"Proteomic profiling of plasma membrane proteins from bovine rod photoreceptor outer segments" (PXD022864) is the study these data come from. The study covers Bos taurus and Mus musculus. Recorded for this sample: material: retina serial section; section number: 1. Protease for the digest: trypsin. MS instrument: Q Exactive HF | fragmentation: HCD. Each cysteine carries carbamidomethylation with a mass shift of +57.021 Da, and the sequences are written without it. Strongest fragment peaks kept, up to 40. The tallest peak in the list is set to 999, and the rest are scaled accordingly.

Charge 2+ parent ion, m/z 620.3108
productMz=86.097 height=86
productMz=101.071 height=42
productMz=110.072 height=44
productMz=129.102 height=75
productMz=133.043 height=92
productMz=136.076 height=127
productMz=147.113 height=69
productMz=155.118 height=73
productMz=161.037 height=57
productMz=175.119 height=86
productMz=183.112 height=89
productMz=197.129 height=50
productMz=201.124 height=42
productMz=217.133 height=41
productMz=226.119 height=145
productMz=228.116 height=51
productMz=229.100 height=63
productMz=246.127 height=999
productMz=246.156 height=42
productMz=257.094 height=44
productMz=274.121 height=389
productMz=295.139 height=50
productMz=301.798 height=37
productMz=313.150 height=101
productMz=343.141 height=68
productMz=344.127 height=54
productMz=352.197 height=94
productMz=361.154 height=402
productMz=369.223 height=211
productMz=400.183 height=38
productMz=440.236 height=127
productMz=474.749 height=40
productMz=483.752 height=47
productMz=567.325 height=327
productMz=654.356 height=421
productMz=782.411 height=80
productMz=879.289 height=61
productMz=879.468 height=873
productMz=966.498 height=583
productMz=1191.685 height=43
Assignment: CLSPQSPTPPR, 99%
Precursor mass error: -0.6 ppm
Matched intensity: 85%
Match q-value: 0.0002
Taxon: Mus musculus
Measured neutral mass: 1238.607 Da
Stretches of unproven order: C1-L2, P7-T8
Peak assignments:
- y(1), 175.119
- y(3), 369.223
- y(5), 567.325
- y(6), 654.356
- y(7), 782.411
- y(8), 879.468
- y(8)^2+, 440.236
- y(9), 966.498
- y(9)^2+, 483.752
- b(2), 274.121
- b(3), 361.154
- y(3)-NH3, 352.197
- y(9)-H2O^2+, 474.749
- b(3)-H2O, 343.141
- a(1), 133.043
- a(2), 246.127
- int. LS-H2O, 183.112
- int. LS, 201.124
- int. PQ, 226.119
- int. SPQ-H2O, 295.139
- int. SPQ, 313.150
- int. SPQS, 400.183
- imm(L/I), 86.097
- imm(Q), 101.071